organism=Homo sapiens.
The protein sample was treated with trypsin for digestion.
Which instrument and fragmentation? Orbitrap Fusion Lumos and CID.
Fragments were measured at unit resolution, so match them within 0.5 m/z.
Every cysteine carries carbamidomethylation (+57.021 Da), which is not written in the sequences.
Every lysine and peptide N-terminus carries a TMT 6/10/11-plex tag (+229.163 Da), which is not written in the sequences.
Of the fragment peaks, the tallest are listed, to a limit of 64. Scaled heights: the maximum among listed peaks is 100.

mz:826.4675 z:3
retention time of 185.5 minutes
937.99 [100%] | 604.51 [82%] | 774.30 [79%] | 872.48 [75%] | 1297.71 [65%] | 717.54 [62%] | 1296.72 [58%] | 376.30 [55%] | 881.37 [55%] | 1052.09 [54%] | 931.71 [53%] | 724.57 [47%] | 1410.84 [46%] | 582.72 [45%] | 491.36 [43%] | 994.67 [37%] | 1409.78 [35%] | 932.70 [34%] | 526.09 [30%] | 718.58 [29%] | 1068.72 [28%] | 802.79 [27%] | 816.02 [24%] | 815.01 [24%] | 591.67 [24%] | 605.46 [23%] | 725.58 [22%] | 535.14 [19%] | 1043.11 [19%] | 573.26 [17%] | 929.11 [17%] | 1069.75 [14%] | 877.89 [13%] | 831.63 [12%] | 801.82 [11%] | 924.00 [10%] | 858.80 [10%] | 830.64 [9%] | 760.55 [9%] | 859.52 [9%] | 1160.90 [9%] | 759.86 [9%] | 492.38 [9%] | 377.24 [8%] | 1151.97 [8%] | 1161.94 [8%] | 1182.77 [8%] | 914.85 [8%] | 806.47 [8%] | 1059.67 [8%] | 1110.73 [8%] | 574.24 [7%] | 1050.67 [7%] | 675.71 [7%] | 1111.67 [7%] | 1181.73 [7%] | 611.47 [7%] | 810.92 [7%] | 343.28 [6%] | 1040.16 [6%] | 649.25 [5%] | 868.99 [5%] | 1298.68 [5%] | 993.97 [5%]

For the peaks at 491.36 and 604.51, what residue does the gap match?
Gap: 113.15 | Match: leucine or isoleucine (L/I) | Residue mass: 113.08

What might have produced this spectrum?
LGPNLPCEADIHTLILDK
Probability correct: 99%
Alternatives: none close

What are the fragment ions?
343.28 = b1, 376.30 = y1, 377.24 = y1 isotope, 491.36 = y2, 492.38 = y2 isotope, 535.14 = y7++, 591.67 = y8++ or b9++, 604.51 = y3, 605.46 = y3 isotope, 611.47 = b4, 717.54 = y4, 718.58 = y4 isotope, 724.57 = b5, 725.58 = b5 isotope, 774.30 = b12++, 830.64 = y5, 877.89 = y13++, 881.37 = b14++, 931.71 = y6, 932.70 = y6 isotope, 937.99 = b15++, 993.97 = b16++, 1050.67 = y7-H2O, 1068.72 = y7, 1069.75 = y7 isotope, 1110.73 = b8, 1296.72 = b10, 1409.78 = b11

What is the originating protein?
Centrosomal protein of 97 kDa (CEP97, Q8IW35), residues 28 to 45.

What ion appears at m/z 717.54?
Identity of m/z 717.54: y4 - the last 4 residues (ILDK), charge 1+.

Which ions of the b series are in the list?
b1, b4, b5, b8, b10, b11, b12, b14, b15 and b16.